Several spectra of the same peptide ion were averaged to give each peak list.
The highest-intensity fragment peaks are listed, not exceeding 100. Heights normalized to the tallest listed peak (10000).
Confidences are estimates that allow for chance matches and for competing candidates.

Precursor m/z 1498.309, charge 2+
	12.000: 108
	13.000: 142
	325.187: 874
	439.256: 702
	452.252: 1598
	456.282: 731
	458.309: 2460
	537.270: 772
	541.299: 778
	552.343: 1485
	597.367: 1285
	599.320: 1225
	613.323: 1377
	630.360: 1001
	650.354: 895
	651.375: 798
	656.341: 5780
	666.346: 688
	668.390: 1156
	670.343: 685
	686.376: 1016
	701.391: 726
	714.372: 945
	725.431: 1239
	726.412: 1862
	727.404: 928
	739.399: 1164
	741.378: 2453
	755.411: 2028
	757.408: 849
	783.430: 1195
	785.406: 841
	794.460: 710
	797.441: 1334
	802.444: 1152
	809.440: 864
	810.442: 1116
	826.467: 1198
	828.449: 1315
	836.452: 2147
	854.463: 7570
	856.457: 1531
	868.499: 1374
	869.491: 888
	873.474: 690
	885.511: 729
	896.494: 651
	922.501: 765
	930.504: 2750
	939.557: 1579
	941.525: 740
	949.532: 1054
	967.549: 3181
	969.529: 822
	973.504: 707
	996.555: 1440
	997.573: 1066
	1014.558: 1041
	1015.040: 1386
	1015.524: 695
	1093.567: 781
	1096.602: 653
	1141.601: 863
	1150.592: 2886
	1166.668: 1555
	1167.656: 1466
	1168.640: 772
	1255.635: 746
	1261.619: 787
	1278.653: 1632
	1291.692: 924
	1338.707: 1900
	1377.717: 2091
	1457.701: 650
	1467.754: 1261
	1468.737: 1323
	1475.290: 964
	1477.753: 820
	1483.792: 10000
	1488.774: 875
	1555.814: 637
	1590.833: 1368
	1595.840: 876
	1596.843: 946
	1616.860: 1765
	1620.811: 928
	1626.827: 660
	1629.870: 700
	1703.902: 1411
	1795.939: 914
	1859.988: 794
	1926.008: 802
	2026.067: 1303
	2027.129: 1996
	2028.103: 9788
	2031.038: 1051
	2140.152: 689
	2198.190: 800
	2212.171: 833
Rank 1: LGELALEAGIPAGVLN(deam)VVQGYGATAGDALVR
Match probability: 0.99
Modified residues: deamidation on N16 | Theoretical neutral mass: 2994.6026 Da | Intensity explained: 30% | Residues the ladder does not order: L1-L6, P11-V17, G26-D27, A28-R31
Assigned peaks:
- int PAGV, 325.187
- y4, 458.309
- b6, 597.367
- y6, 630.360
- y7, 701.391
- b7, 726.412
- b7 13C, 727.404
- b8, 797.441
- y8, 802.444
- a9, 826.467
- b9-H2O, 836.452
- b9, 854.463
- y9-NH3, 856.457
- y9, 873.474
- y10, 930.504
- a10, 939.557
- b10-H2O, 949.532
- b10, 967.549
- y21++, 1015.040
- y11, 1093.567
- y12, 1150.592
- y13-NH3, 1261.619
- y13, 1278.653
- y14, 1377.717

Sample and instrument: The sample comes from Escherichia coli. Fragment ions were generated by HCD.